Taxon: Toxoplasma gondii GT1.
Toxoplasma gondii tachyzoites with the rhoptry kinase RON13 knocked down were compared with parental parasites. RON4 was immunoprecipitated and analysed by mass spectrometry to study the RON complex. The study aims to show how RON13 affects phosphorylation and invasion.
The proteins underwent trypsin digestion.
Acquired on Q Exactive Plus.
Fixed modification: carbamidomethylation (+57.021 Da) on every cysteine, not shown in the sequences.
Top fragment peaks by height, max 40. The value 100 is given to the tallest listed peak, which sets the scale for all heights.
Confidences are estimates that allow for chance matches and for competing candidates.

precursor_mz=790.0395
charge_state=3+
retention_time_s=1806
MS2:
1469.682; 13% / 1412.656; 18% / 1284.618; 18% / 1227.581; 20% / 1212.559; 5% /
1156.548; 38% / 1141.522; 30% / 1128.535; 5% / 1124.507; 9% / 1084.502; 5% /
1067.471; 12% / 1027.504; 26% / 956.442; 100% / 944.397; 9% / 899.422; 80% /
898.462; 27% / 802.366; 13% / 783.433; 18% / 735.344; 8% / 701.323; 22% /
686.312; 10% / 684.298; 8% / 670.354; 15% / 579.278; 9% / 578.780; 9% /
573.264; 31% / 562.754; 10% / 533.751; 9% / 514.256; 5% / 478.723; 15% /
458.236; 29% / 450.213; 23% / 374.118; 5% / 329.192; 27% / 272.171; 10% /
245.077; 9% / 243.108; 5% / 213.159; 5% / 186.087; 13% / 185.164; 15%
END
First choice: LVGRDEIDEEAGQGPTQDEGPR
Chance of being right: 0.99
Modified residues: none; Chemical formula: C96H154N30O40; Error: +1.2 ppm; Explained intensity: 97%; Protein match: C3H1-type domain-containing protein (TGGT1_306400, S7UHB0); Observed mass: 2367.097 Da; Residues the ladder does not order: L1-V2, G3-E6, P21-R22
Fragment ions:
185.164: a2
186.087: int(GQ)
213.159: b2
243.108: int(GQG)
245.077: int(DE)
272.171: y2
329.192: y3
374.118: int(DEE)
450.213: y8++
458.236: y4
478.723: y9++
514.256: b9++
533.751: y10-H2O++
562.754: y11-NH3++
573.264: y5
578.780: b10++
579.278: b10++ isotope
670.354: b6
684.298: y6-NH3
701.323: y6
735.344: b14++
783.433: b7
802.366: y7
898.462: b8
899.422: y8
956.442: y9
1027.504: b9
1067.471: y10-NH3
1084.502: y10
1124.507: y11-NH3
1141.522: y11
1156.548: b10
1212.559: y12
1227.581: b11
1284.618: b12
1412.656: b13
1469.682: b14